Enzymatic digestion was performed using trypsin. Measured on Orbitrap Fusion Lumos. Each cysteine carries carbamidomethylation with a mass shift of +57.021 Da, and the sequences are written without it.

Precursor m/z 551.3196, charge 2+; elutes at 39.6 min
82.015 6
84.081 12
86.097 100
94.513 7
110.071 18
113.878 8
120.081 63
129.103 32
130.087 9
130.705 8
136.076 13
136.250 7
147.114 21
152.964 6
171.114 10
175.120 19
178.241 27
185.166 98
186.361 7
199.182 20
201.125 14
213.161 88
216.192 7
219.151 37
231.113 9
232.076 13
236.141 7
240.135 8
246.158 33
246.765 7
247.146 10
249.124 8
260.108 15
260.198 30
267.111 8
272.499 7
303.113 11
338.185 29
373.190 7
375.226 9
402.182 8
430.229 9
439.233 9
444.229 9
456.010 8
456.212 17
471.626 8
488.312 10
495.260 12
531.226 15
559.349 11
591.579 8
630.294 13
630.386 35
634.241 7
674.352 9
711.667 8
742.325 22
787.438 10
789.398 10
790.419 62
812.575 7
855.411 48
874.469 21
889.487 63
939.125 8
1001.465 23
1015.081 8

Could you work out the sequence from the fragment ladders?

The precursor's neutral mass is 1100.625 Da, given m/z 551.3196 and charge 2+.

y-ion ladder, read starting at the C-terminus, from H2O plus a proton (19.018):
y1 147.114: +128.096 = K
y2 260.198: +113.084 = L/I
y3 375.226: +115.028 = D
y4 488.312: +113.086 = L/I
y5 559.349: +71.037 = A
y6 630.386: +71.037 = A
y7 790.419: +160.033 = C(+57.02)
y8 889.487: +99.068 = V
Remaining mass between the last y ion and MH+: 212.14 = a gap that fits L/I + V (order open)

Partial sequence: <gap 212.14>VCAALDLK. Mass does not tell L from I, so L stands for either.

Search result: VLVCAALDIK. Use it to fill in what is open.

212.14 = VL (calculated 212.152)
Peptide mass: 1100.626 Da (calculated).

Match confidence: very high
Matched peaks: 84.081 [immonium K-NH3], 86.097 [immonium L/I], 129.103 [y1-H2O], 130.087 [y1-NH3], 147.114 [y1], 185.166 [a2], 213.161 [b2], 232.076 [int. CA], 260.108 [int. VC], 260.198 [y2], 303.113 [int. CAA], 373.190 [int. LVC], 375.226 [y3], 402.182 [int. VCAA], 444.229 [int. LVCA], 488.312 [y4], 559.349 [y5], 630.386 [y6], 790.419 [y7], 889.487 [y8]